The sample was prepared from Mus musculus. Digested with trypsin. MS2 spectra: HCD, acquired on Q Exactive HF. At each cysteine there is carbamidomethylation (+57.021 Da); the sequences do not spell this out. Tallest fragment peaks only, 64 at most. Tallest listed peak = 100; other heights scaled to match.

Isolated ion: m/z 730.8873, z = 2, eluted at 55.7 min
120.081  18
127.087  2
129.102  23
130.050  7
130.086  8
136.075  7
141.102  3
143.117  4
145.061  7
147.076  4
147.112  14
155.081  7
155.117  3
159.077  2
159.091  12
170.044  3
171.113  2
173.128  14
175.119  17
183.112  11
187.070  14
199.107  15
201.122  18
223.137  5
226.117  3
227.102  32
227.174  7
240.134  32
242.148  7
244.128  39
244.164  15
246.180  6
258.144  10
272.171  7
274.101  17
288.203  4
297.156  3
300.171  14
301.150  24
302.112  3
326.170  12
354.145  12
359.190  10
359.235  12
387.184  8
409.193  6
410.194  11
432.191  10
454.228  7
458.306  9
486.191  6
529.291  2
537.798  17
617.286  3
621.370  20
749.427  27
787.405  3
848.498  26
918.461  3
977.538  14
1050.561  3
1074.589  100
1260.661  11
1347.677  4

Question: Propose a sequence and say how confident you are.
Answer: LSGEPEVQYVALR
Match probability: 99%

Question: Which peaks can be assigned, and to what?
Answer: 136.075 = immonium Y, 143.117 = VA-CO internal, 145.061 = SG internal, 159.077 = GE-CO internal, 171.113 = VA internal, 173.128 = a2, 175.119 = y1, 183.112 = b2-H2O, 187.070 = GE internal, 199.107 = EP-CO internal, 201.122 = b2, 227.102 = EP internal, 240.134 = b3-H2O, 258.144 = b3, 274.101 = SGE internal, 288.203 = y2, 326.170 = PEV internal, 359.190 = a4, 359.235 = y3, 387.184 = b4, 454.228 = PEVQ internal, 458.306 = y4, 529.291 = y9-NH3²⁺, 537.798 = y9²⁺, 617.286 = PEVQY internal, 621.370 = y5, 749.427 = y6, 848.498 = y7, 977.538 = y8, 1074.589 = y9, 1260.661 = y11, 1347.677 = y12